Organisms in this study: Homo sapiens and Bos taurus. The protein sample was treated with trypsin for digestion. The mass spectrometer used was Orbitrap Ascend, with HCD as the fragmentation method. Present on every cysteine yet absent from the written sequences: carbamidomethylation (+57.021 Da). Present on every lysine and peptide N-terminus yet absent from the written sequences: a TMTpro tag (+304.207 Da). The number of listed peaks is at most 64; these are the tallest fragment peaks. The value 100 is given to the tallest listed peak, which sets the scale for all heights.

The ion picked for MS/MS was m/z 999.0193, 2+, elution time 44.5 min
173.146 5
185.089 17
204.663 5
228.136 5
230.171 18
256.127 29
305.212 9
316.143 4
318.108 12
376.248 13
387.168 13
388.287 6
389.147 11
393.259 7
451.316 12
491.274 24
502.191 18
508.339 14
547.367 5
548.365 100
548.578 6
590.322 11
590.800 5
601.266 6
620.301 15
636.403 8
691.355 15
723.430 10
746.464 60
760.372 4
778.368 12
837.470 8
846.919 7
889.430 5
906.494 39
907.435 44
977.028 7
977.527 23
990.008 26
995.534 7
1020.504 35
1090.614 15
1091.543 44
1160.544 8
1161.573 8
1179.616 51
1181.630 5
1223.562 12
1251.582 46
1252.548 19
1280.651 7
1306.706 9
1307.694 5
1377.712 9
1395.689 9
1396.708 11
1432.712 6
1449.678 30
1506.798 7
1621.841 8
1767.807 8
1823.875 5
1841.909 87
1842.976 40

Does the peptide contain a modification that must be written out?
No, none to report.

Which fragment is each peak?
{"451.316": "y1", "548.365": "y2", "746.464": "y4", "906.494": "y5", "977.527": "y6", "1090.614": "y7", "1306.706": "y9", "1377.712": "y10", "1506.798": "y11", "376.248": "b1", "491.274": "b2", "691.355": "b4", "778.368": "b5", "907.435": "b6", "1020.504": "b7", "1091.543": "b8", "1251.582": "b9", "1449.678": "b11", "760.372": "b5-H2O", "889.430": "b6-H2O", "990.008": "precursor-H2O++", "305.212": "whole tag"}

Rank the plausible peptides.
ADEASELACPTPK (99%)

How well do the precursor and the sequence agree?
Computed m/z 999.0289, giving -9.6 ppm error.

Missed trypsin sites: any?
None.

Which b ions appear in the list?
b1, b2, b4, b5, b6, b7, b8, b9 and b11.